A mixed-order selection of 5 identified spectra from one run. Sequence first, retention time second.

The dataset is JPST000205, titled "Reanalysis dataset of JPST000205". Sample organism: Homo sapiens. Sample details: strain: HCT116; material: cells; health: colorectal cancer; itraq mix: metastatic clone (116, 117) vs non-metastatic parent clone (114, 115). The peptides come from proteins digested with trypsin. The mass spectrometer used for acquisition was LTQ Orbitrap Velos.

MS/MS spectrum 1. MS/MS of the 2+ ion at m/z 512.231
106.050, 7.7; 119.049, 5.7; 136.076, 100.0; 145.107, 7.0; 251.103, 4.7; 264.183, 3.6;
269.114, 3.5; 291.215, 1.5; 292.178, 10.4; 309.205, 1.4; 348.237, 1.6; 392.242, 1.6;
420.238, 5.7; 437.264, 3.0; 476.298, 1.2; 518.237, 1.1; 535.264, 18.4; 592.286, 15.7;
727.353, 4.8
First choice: (itraq4)-FQDGYYS [confident, 99%]
Annotated peaks:
  106.050 y1
  136.076 Imm-Y
  251.103 y2-H2O
  264.183 a1
  269.114 y2
  292.178 b1
  392.242 a2
  420.238 b2
  518.237 b3-NH3
  535.264 b3
  592.286 b4
tR = 47.5 min

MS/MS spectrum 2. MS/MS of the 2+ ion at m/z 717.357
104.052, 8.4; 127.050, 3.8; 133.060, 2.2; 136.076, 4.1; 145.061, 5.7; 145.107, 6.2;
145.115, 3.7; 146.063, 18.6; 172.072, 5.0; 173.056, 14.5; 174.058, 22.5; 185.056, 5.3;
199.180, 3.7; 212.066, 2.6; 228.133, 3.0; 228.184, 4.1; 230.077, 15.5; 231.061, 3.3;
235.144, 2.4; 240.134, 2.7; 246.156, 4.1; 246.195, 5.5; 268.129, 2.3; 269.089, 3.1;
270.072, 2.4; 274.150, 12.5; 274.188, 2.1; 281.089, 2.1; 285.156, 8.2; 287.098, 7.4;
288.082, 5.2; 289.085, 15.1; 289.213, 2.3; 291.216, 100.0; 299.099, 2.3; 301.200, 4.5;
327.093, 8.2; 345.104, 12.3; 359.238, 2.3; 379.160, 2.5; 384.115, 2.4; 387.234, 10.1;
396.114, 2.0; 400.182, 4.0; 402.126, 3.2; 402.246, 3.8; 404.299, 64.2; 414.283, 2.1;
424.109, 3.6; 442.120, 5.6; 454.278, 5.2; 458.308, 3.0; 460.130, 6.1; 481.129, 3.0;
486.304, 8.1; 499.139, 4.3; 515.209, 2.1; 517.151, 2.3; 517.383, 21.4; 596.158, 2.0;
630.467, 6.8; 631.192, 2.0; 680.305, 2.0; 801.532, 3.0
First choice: (ac)-MDGGDDGNLIIK(itraq4) [confident, 99%]
Annotated peaks:
  104.052 Imm-M
  145.061 DG-CO internal
  146.063 a1
  172.072 GN internal
  173.056 DG internal
  174.058 b1
  228.133 NL internal
  230.077 DGG internal
  231.061 DD internal
  274.188 y1-NH3
  285.156 GNL internal
  287.098 DGN internal
  288.082 GDD internal
  289.085 b2
  291.216 y1
  345.104 DGGD internal
  400.182 DGNL internal
  402.126 DDGN internal
  404.299 y2
  517.383 y3
  630.467 y4
  801.532 y6
tR = 74.2 min

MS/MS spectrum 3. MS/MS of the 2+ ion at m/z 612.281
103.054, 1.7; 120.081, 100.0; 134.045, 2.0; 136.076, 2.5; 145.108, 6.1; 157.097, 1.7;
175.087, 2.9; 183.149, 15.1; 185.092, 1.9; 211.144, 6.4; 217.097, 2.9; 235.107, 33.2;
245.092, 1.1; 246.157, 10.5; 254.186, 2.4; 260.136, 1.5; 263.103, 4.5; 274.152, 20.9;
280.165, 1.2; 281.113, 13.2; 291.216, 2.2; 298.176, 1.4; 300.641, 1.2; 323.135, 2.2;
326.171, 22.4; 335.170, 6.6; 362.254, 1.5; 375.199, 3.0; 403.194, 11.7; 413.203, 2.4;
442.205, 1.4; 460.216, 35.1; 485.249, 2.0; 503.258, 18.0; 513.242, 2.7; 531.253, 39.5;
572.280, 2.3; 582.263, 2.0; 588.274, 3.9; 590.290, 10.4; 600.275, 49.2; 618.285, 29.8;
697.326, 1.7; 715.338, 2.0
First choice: (itraq4)-EEGASPLDFD [confident, 99%]
Annotated peaks:
  120.081 Imm-F
  134.045 y1
  145.108 tag ion
  157.097 SP-CO internal
  183.149 PL-CO internal
  185.092 SP internal
  211.144 PL internal
  246.157 a1
  263.103 y2-H2O
  274.152 b1
  280.165 SPL-H2O internal
  281.113 y2
  298.176 SPL internal
  326.171 PLD internal
  375.199 a2
  403.194 b2
  413.203 SPLD internal
  442.205 b3-H2O
  460.216 b3
  503.258 a4
  513.242 b4-H2O
  531.253 b4
  590.290 a5
  600.275 b5-H2O
  618.285 b5
  697.326 b6-H2O
  715.338 b6
tR = 68.1 min

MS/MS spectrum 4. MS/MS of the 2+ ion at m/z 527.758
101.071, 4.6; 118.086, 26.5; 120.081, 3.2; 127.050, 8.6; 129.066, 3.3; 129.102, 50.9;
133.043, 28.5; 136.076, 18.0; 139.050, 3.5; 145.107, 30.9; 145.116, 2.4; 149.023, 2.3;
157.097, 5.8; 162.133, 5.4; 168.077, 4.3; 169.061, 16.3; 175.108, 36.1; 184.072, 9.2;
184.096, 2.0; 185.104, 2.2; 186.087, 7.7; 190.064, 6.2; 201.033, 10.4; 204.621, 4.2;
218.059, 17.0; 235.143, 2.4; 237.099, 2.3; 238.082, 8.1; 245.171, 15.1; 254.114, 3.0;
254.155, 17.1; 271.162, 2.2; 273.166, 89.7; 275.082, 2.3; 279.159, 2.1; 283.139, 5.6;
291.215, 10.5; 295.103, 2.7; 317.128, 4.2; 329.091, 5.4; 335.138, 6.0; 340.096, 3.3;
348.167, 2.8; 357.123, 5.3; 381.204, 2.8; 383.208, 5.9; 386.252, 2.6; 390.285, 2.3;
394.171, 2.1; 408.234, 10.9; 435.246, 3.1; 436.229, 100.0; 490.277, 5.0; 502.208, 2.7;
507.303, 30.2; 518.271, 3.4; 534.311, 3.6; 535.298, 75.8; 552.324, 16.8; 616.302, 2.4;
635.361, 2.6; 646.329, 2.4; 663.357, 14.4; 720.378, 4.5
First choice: (itraq4)-QYVQGC(cam)GV [confident, 99%]
Annotated peaks:
  101.071 Imm-Q
  118.086 y1
  133.043 Imm-C(cam)
  136.076 Imm-Y
  157.097 y2-H2O
  175.108 y2
  186.087 QG internal
  190.064 GC(cam)-CO internal
  218.059 GC(cam) internal
  245.171 a1
  273.166 b1
  275.082 GC(cam)G internal
  317.128 y3-H2O
  335.138 y3
  408.234 a2
  436.229 b2
  507.303 a3
  518.271 b3-NH3
  535.298 b3
  635.361 a4
  646.329 b4-NH3
  663.357 b4
  720.378 b5
tR = 35.2 min

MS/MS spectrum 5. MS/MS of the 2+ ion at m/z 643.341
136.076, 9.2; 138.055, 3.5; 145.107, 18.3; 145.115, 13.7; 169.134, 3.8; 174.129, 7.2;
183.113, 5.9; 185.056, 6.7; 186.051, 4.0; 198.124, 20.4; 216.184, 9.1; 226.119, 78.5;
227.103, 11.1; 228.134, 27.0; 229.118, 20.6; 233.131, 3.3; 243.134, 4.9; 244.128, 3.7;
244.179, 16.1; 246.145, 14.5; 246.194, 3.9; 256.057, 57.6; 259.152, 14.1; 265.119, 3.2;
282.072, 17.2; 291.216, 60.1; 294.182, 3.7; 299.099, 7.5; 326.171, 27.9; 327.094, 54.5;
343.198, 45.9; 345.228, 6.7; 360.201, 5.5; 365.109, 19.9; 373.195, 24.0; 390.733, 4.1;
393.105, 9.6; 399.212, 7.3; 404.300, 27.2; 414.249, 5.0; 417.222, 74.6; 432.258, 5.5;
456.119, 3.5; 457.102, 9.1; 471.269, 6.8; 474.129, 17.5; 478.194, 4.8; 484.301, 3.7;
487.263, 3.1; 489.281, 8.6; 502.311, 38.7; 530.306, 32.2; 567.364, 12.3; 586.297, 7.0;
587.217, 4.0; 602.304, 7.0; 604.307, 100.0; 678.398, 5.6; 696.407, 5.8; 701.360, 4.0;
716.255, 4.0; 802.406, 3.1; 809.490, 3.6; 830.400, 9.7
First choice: (itraq4)-VTSGDPELPQV [confident, 99%]
Annotated peaks:
  216.184 a1
  228.134 y2-H2O
  229.118 y2-NH3
  244.179 b1
  246.145 y2
  326.171 y3-NH3
  343.198 y3
  345.228 b2
  414.249 b3-H2O
  432.258 b3
  471.269 b4-H2O
  489.281 b4
  586.297 b5-H2O
  604.307 b5
  701.360 b6
  802.406 a7
  830.400 b7
tR = 68.2 min